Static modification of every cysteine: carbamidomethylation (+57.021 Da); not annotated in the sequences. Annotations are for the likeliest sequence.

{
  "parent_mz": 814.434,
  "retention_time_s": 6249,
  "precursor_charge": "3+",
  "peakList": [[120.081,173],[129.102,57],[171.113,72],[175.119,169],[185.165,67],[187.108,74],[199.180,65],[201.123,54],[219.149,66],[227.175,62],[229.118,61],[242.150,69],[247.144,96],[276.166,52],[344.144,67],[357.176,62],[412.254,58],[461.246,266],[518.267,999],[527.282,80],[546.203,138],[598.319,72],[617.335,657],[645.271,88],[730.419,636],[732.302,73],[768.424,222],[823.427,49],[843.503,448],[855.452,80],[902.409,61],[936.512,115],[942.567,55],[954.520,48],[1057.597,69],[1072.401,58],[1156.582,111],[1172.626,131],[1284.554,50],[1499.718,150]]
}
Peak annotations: y1 +R at 175.119, y2 +T at 276.166, y4 +GQ at 461.246, y5 +G at 518.267, y6 +V at 617.335, y7 +L at 730.419, y8 +I at 843.503, y9 +V at 942.567, y10 +D at 1057.597, y11 +D at 1172.626, b2 +VA at 171.113, b4 +LQ at 412.254, b5 +D at 527.282, b6 +A at 598.319, b8 +GL at 768.424, b9 +S at 855.452, b10 +V at 954.520, b12 +SD at 1156.582, b15 +IDD at 1499.718, b10-H2O at 936.512, SV internal at 187.108, IL-CO internal at 199.180, LS internal at 201.123, IL internal at 227.175, DI internal at 229.118, LQ internal at 242.150, DID internal at 344.144, LQD internal at 357.176
Candidates, best first:
* VALQDAGLSVSDIDDVILVGGQTR (0.99)
Formula: C104H177N29O38; Calculated mass: 2440.2809 Da; Intensity explained: 84%; Cleavages seen: 18 of 23; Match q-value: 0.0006; Precursor neutral mass: 2440.280 Da; Residues the ladder does not order: V1-A2, L3-Q4, G7-L8, S11-D12, G21-Q22

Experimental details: Proteolysis was carried out with trypsin. The measurements were made on Q Exactive HF.